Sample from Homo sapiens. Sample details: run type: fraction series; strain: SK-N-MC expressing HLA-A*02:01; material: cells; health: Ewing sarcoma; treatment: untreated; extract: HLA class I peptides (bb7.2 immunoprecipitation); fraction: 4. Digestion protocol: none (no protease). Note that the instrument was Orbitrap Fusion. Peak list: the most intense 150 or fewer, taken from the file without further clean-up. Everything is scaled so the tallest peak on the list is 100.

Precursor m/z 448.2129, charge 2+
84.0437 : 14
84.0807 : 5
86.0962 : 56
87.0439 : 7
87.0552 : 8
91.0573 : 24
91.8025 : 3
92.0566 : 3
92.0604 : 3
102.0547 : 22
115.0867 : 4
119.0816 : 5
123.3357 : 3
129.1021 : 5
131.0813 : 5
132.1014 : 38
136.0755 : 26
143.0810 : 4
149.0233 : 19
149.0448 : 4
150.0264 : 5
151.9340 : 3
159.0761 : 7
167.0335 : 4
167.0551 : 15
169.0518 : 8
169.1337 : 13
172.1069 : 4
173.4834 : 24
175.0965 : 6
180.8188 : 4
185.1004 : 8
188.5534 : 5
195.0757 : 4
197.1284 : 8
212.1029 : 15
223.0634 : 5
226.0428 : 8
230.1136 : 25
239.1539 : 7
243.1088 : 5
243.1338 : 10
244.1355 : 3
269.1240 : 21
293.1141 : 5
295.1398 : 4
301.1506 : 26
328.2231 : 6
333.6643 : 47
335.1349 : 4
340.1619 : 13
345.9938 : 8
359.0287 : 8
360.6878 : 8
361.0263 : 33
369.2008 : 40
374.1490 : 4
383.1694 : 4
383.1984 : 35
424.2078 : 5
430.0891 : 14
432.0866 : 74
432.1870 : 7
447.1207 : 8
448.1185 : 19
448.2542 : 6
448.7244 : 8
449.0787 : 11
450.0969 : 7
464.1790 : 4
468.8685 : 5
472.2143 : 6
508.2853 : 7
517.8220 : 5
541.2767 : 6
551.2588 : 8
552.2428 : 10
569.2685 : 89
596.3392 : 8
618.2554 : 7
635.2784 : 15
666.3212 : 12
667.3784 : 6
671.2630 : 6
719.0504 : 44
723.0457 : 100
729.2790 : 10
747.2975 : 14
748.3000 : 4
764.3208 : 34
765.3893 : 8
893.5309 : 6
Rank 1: ASAAGNYEL [very strong]
Modified residues: none; Error: +3.3 ppm; Explained intensity: 28%; Bond coverage: 6 of 8; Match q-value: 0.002; Species: Homo sapiens; Observed mass: 894.411 Da
Interpreted peaks:
m/z 132.1014: y1
m/z 424.2078: y3
m/z 159.0761: b2
m/z 230.1136: b3
m/z 301.1506: b4
m/z 472.2143: b6
m/z 635.2784: b7
m/z 764.3208: b8
m/z 243.1338: y2-H2O
m/z 212.1029: b3-H2O
m/z 340.1619: b5-H2O
m/z 618.2554: b7-NH3
m/z 747.2975: b8-NH3
m/z 131.0813: a2
m/z 243.1088: int. AGN
m/z 335.1349: int. GNY
m/z 464.1790: int. GNYE
m/z 84.0437: imm E-H2O
m/z 86.0962: imm L/I
m/z 87.0552: imm N
m/z 102.0547: imm E
m/z 136.0755: imm Y
m/z 244.1355: y2-H2O 13C
m/z 748.3000: b8-NH3 13C
Further peaks fit a co-eluting peptide: TQAPGNPVL (2+, m/z 448.75): y3 328.2231, b6 569.2685, y6 596.3392, b7 666.3212, y7 667.3784, b8 765.3893